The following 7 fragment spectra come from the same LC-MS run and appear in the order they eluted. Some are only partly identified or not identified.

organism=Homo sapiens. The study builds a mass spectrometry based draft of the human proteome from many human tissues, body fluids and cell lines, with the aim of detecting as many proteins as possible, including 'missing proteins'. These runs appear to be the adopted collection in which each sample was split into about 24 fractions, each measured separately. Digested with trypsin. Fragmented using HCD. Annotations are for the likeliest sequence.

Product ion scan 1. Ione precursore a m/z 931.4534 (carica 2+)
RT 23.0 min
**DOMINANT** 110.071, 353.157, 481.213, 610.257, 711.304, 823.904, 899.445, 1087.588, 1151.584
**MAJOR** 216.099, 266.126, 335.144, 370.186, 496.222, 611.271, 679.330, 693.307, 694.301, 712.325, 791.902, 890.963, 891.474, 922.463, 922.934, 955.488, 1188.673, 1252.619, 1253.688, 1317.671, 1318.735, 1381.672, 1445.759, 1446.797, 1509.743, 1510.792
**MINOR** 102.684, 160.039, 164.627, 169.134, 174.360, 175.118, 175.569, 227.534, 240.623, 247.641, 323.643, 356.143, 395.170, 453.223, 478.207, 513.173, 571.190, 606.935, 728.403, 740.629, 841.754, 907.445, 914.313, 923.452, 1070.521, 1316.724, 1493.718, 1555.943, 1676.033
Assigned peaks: y1+ at 175.118 | y7+ at 679.330 | y11+ at 1151.584 | y12+ at 1252.619 | y13+ at 1381.672 | y14+ at 1509.743 | y15++ at 823.904 | b2+ at 216.099 | b3+ at 353.157 | b4+ at 481.213 | b5+ at 610.257 | b6+ at 711.304 | y8-CH4SO+ at 728.403 | y11-CH4SO+ at 1087.588 | y13-CH4SO+ at 1317.671 | y15-CH4SO++ at 791.902 | b3-H2O+ at 335.144 | b6-H2O+ at 693.307 | a4+ at 453.223 | parent-CH4SO++ at 899.445 | parent-NH3++ at 922.934 | internal-QH at 266.126 | imm. H at 110.071
Assignment: SQHQETPVYLGATAGM(ox)R
Assignment confidence: 90%
Modifications: oxidation on M16; Molecular formula: C78H124N24O27S; Matched intensity: 65%; Taxon: Homo sapiens

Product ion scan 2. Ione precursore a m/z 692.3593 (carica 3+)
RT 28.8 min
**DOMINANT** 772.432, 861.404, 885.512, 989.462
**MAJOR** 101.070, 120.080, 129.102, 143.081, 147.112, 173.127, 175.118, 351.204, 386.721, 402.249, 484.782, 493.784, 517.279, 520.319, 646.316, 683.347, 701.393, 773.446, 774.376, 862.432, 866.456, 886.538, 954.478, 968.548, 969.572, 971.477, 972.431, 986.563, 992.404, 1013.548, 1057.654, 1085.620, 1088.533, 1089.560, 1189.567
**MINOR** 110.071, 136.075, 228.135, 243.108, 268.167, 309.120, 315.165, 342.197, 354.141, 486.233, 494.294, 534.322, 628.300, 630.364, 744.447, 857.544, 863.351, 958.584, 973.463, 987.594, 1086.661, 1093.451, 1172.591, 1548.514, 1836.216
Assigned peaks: y1+ at 175.118 | y3+ at 402.249 | y4+ at 517.279 | y5+ at 646.316 | y6+ at 774.376 | y7+ at 861.404 | y8+ at 989.462 | y9+ at 1088.533 | y10+ at 1189.567 | b6+ at 630.364 | b7+ at 701.393 | b7++ at 351.204 | b8+ at 772.432 | b8++ at 386.721 | b9+ at 885.512 | b10+ at 986.563 | b10++ at 493.784 | b11+ at 1085.620 | y5-H2O+ at 628.300 | y8-NH3+ at 972.431 | y8-H2O++ at 486.233 | b4-NH3++ at 228.135 | b7-H2O++ at 342.197 | b10-H2O+ at 968.548 | b10-H2O++ at 484.782 | b11-H2O++ at 534.322 | internal-AA at 143.081 | internal-VQS at 315.165 | imm. Q at 101.070
Assignment: RTLTGTAALTVQSQEDNLR as its M+1 isotope
Assignment confidence: 90%
Modifications: none; Molecular formula: C85H148N28O32; Matched intensity: 62%; Taxon: Homo sapiens

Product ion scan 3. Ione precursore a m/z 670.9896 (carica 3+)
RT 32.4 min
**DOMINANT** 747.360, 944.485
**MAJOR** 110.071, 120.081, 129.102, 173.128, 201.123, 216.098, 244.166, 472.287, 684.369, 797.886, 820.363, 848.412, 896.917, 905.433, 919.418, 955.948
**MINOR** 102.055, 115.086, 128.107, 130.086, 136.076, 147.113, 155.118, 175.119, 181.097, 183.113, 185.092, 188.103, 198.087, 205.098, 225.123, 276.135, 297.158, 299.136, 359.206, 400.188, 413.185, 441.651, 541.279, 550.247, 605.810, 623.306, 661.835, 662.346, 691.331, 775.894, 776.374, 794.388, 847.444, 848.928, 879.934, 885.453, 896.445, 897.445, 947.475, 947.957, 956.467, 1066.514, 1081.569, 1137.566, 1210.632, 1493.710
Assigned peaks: y1+ at 175.119 | y3+ at 359.206 | y4+ at 472.287 | y6+ at 684.369 | y7+ at 847.444 | y8+ at 944.485 | y9++ at 541.279 | y12+ at 1493.710 | y12++ at 747.360 | y13++ at 797.886 | y14++ at 848.412 | y15++ at 905.433 | y16++ at 955.948 | b2+ at 201.123 | b9+ at 1066.514 | y15-NH3++ at 896.917 | b2-H2O+ at 183.113 | b3-H2O+ at 297.158 | a2+ at 173.128 | internal-PS at 185.092 | internal-TN-CO at 188.103 | internal-TN-H2O at 198.087 | internal-TN at 216.098 | internal-PWE at 413.185 | imm. E at 102.055 | imm. H at 110.071 | imm. Y at 136.076
Assignment: VTNTTPWEHPYPDLPSR as its M+1 isotope
Assignment confidence: 85%
Modifications: none; Molecular formula: C91H132N24O28; Matched intensity: 59%

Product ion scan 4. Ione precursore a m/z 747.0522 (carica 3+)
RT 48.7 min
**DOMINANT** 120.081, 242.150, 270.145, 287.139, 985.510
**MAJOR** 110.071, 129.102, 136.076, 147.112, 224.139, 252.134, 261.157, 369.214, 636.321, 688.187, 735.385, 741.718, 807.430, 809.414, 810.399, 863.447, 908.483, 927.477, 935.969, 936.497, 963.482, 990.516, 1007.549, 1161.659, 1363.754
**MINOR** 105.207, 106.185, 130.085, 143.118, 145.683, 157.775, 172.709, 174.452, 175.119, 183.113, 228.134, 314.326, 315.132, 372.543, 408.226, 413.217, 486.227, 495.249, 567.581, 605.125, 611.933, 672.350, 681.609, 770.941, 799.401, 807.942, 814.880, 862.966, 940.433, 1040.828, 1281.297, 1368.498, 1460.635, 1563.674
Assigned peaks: y1+ at 147.112 | y2+ at 261.157 | y3+ at 408.226 | y8+ at 1007.549 | y13++ at 807.430 | y15++ at 935.969 | y16++ at 985.510 | b2+ at 270.145 | b3+ at 369.214 | y1-H2O+ at 129.102 | y1-NH3+ at 130.085 | y8-NH3+ at 990.516 | y15-NH3++ at 927.477 | b2-H2O+ at 252.134 | a2+ at 242.150 | imm. H at 110.071 | imm. F at 120.081 | imm. Y at 136.076
Assignment: (ac)-NLVEQHIQDIVVHYTFNK
Assignment confidence: 90%
Modifications: acetylation on the N-terminus; Molecular formula: C102H155N27O30; Matched intensity: 50%; Taxon: Homo sapiens

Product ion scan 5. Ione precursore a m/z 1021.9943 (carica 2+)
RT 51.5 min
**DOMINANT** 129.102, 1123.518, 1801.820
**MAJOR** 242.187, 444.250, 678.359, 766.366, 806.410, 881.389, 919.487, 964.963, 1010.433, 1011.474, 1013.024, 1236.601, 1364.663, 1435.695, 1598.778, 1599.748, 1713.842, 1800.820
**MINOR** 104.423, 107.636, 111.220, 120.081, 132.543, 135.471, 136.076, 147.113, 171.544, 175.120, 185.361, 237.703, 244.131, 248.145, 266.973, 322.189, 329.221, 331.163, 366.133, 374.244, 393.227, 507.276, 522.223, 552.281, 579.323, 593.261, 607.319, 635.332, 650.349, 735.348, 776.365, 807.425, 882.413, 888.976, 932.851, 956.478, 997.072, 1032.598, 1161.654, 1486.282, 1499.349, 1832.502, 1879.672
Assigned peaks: y1+ at 175.120 | y2+ at 322.189 | y3+ at 393.227 | y4+ at 507.276 | y5+ at 635.332 | y6+ at 766.366 | y7+ at 881.389 | y8+ at 1010.433 | y9+ at 1123.518 | y10+ at 1236.601 | y11+ at 1364.663 | y12+ at 1435.695 | y13+ at 1598.778 | y15+ at 1800.820 | y16++ at 964.963 | b2+ at 242.187 | b3+ at 329.221 | b4+ at 444.250 | b5+ at 607.319 | b6+ at 678.359 | b7+ at 806.410 | b8+ at 919.487 | a6+ at 650.349 | internal-KSD at 331.163 | internal-SDY at 366.133 | imm. F at 120.081 | imm. Y at 136.076 | y15+ isotope at 1801.820
Assignment: IKSDYAQLLEDMQNAFR as its M+1 isotope
Assignment confidence: 90%
Modifications: none; Molecular formula: C89H140N24O29S; Matched intensity: 65%; Taxon: Homo sapiens

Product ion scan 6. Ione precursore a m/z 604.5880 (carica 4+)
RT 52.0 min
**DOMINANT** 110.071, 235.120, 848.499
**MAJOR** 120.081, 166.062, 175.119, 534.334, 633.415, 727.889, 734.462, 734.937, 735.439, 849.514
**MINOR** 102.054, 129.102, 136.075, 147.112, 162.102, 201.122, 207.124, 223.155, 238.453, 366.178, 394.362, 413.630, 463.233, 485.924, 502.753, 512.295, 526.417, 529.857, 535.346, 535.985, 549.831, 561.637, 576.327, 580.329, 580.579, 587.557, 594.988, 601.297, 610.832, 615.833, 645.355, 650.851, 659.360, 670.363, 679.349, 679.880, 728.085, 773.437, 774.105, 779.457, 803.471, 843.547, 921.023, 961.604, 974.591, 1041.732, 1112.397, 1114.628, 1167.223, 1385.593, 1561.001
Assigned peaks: y1+ at 175.119 | y4+ at 534.334 | y5+ at 633.415 | y6+ at 734.462 | y7+ at 848.499 | y8+ at 961.604 | y9++ at 549.831 | y13++ at 734.937 | y14++ at 803.471 | y14+++ at 535.985 | y20+++ at 773.437 | y20++++ at 580.329 | b2+ at 235.120 | b4+ at 463.233 | b5+ at 576.327 | b9++ at 502.753 | b11++ at 615.833 | b12++ at 659.360 | b13++ at 727.889 | b16+++ at 594.988 | a2+ at 207.124 | internal-HID at 366.178 | imm. H at 110.071 | imm. F at 120.081 | y20++++ isotope at 580.579 | y13++ isotope at 735.439
Assignment: PHIDISFHGILSHINTVFVLR
Assignment confidence: 99%
Modifications: none; Molecular formula: C113H175N31O28; Matched intensity: 64%; Taxon: Homo sapiens

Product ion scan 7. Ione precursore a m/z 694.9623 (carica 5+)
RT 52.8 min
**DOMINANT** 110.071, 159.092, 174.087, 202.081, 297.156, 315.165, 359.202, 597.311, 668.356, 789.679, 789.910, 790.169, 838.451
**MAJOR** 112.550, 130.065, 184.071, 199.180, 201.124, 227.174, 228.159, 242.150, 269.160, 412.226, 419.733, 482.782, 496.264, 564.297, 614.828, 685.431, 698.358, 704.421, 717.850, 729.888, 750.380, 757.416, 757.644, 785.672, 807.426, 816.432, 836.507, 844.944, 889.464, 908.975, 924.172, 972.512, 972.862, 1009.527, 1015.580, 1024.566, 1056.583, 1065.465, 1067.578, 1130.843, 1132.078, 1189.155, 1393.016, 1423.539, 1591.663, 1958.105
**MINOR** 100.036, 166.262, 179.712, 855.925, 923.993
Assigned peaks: y3+ at 359.202 | y4+ at 496.264 | y5+ at 597.311 | y6+ at 668.356 | y8+ at 838.451 | y8++ at 419.733 | y12++ at 698.358 | y14++ at 816.432 | y15++ at 844.944 | y16++ at 908.975 | b2+ at 202.081 | b3+ at 315.165 | y14-H2O++ at 807.426 | b2-H2O+ at 184.071 | b3-H2O+ at 297.156 | a2+ at 174.087 | internal-IL-CO at 199.180 | internal-SI at 201.124 | internal-IL at 227.174 | internal-LQ at 242.150 | imm. H at 110.071 | imm. W at 159.092
Assignment: NSILQGSVHTGFSLLVQGHVEELWGLATHPSR as its M+1 isotope
Assignment confidence: 65%
Lower-ranked matches: NSILQ(deam)GSVHTGFSLLVQGHVEELWGLATHPSR, 25%
Taxon: Homo sapiens